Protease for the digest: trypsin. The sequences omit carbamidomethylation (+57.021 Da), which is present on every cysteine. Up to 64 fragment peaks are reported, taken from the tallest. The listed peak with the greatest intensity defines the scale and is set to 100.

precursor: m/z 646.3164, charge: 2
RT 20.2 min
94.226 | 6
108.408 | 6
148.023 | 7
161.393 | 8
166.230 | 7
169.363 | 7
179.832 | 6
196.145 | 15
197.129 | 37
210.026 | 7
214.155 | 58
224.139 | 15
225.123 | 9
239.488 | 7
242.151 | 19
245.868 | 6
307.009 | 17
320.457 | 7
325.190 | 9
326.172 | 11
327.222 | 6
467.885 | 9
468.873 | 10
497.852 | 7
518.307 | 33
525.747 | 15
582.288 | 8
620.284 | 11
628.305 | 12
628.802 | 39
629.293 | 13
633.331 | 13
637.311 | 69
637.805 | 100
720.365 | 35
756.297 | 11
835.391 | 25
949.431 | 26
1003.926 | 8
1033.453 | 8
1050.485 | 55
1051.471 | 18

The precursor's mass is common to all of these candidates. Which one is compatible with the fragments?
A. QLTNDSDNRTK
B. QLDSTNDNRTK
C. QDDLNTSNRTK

A, peptide QLTNDSDNRTK. Number of matched b and y ions: 9 for A, 6 for B and 2 for C.

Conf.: 99%
Peak labels: 214.155 a2, 224.139 b2-H2O, 225.123 b2-NH3, 242.151 b2, 325.190 b3-H2O, 326.172 b3-NH3, 518.307 y4, 525.747 y9++, 582.288 y10++, 633.331 y5, 637.311 precursor-H2O++, 637.805 precursor-NH3++, 720.365 y6, 835.391 y7, 949.431 y8, 1033.453 y9-NH3, 1050.485 y9